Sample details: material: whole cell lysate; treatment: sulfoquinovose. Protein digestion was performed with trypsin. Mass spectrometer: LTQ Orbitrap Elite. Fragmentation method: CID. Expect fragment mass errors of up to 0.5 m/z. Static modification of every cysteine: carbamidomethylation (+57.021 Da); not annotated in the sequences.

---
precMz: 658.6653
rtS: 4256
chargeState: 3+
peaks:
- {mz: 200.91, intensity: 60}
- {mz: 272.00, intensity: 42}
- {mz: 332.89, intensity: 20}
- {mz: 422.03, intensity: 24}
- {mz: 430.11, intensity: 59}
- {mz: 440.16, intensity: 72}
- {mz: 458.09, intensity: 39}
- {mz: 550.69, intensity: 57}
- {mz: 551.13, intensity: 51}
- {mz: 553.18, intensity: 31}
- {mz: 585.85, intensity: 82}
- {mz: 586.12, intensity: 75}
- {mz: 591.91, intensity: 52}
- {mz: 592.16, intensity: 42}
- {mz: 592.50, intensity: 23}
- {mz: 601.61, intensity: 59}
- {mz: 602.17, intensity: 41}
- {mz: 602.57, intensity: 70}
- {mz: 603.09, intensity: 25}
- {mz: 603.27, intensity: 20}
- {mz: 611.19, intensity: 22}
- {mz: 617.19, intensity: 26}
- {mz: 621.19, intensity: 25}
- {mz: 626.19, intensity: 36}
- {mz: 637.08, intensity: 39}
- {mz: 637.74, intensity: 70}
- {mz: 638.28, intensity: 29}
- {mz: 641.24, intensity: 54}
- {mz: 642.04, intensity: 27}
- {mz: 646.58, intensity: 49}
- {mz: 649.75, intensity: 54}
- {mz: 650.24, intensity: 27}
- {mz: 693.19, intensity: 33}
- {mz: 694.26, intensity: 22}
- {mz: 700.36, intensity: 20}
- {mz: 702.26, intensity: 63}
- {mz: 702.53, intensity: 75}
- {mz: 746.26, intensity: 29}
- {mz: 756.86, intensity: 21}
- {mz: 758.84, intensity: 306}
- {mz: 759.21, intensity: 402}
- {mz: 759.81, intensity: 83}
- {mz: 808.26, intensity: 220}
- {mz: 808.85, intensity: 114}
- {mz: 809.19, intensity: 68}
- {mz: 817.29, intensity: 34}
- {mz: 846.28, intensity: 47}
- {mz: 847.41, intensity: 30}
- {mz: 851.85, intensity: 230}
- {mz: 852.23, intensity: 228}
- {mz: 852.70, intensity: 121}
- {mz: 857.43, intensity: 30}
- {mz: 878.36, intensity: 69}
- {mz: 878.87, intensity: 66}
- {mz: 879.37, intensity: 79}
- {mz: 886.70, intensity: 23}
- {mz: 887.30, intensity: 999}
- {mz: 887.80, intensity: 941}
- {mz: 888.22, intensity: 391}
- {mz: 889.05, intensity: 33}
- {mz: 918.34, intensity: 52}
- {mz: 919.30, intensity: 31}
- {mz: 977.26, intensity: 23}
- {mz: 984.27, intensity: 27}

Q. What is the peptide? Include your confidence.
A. SLASVIEAHGYGDAVDLEK
ID confidence: 0.99

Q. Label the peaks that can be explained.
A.
846.28  y8+
759.21  y14++
808.26  y15++
851.85  y16++
887.30  y17++
700.36  b7+
847.41  y8+ isotope